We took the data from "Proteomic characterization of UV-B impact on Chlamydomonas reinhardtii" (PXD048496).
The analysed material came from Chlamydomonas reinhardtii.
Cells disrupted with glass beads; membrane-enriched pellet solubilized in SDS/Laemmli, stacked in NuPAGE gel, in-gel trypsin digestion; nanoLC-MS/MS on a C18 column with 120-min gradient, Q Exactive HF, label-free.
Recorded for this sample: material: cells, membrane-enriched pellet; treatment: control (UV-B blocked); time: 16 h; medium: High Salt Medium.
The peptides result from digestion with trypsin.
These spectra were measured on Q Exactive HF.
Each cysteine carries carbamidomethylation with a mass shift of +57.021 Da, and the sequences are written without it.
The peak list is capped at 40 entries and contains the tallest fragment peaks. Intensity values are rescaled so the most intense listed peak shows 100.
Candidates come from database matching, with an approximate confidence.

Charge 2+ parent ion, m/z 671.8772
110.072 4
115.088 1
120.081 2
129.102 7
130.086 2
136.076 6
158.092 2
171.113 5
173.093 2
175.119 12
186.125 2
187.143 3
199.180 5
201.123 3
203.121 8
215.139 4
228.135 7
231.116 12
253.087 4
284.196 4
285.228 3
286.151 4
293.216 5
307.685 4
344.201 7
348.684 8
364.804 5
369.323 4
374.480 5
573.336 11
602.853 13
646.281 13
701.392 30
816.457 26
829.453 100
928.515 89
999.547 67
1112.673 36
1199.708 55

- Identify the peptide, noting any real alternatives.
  {"VMLAVQTGSPLAR": "99%"}

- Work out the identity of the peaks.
  829.453: y8+
928.515: y9+
999.547: y10+
701.392: y7+
175.119: y1+
231.116: b2+
203.121: a2+
344.201: b3+
228.135: internal VQ
171.113: internal AV
284.196: internal LAV
158.092: y1-NH3+

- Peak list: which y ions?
  y1, y7, y8, y9 and y10.

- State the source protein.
  Long-chain-fatty-acid--CoA ligase (CHLRE_12g507400v5, A0A2K3D2U0), residues 369 to 381; number of other genes with the same peptide: 1.

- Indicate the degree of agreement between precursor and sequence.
  m/z calculated: 671.8792. Resulting error: -3.0 ppm.